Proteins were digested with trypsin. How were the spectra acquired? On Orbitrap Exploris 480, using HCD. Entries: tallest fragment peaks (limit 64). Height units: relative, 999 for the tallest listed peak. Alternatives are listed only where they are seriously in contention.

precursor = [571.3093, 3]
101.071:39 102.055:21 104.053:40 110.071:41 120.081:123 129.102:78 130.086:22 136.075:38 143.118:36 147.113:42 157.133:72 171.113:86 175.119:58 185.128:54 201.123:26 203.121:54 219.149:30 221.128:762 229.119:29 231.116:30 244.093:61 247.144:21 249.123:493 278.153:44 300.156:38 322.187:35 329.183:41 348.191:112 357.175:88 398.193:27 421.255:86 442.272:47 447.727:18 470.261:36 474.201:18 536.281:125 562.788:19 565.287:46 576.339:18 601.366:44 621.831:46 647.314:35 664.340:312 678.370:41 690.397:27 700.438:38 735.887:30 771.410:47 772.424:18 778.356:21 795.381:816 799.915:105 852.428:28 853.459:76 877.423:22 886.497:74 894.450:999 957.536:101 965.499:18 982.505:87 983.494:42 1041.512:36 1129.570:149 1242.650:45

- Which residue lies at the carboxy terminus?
  That is lysine (K).

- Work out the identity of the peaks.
  147.113 [y1], 278.153 [y2], 690.397 [y6], 853.459 [y7], 982.505 [y8], 1129.570 [y9], 565.287 [y9++], 1242.650 [y10], 621.831 [y10++], 678.370 [y11++], 735.887 [y12++], 771.410 [y13++], 799.915 [y14++], 171.113 [b2], 357.175 [b4], 470.261 [b5], 129.102 [y1-H2O], 130.086 [y1-NH3], 143.118 [a2], 329.183 [a4], 102.055 [imm. E], 104.053 [imm. M], 120.081 [imm. F], 136.075 [imm. Y]

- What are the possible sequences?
  LGADLLFEYNKAVMK (confidence 0.99)
Looks chimeric with: TFVMQDVFR, charge 2, m/z 571.79; its peaks: 175.119 [y1], 249.123 [b2], 322.187 [y2], 348.191 [b3], 421.255 [y3], 536.281 [y4], 664.340 [y5], 795.381 [y6], 894.450 [y7], 1041.512 [y8]